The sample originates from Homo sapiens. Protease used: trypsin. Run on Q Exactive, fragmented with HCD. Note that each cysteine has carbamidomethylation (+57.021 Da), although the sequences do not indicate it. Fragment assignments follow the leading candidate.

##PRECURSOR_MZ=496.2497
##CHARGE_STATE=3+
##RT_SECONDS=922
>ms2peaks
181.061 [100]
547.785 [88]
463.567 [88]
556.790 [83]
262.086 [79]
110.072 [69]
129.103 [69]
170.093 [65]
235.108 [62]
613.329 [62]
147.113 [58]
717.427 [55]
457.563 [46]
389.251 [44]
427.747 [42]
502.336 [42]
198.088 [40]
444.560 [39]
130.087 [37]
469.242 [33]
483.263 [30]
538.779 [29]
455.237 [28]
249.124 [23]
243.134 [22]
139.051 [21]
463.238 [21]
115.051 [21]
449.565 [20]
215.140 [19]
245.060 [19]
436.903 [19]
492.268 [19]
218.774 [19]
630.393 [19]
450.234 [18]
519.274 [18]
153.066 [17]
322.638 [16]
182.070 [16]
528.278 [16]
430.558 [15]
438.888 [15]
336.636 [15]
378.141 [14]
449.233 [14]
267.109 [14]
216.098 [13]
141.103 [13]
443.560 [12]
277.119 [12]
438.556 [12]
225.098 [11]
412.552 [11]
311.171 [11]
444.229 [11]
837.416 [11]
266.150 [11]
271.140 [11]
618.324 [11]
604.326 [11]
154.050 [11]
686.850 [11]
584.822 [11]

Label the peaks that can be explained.
147.113 is y1, 389.251 is y2, 502.336 is y3, 630.393 is y4, 717.427 is y5, 427.747 is y6^2, 492.268 is y7^2, 556.790 is y8^2, 613.329 is y9^2, 686.850 is y10^2, 262.086 is b2, 129.103 is y1-H2O, 130.087 is y1-NH3, 483.263 is y7-H2O^2, 547.785 is y8-H2O^2, 604.326 is y9-H2O^2, 198.088 is b2-CH4SO, 245.060 is b2-NH3, 311.171 is b3-CH4SO, 215.140 is IE-CO internal, 216.098 is SQ internal, 225.098 is HS internal, 243.134 is IE internal, 267.109 is EH internal, 110.072 is Imm-H

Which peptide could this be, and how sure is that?
NM(ox)IEEHSQLK(gg)K
ID confidence: 99%

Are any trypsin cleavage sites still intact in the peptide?
Count: 0.

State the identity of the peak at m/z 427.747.
Peak m/z 427.747 -> y6^2: the last 6 residues (HSQLKK), charge 2+.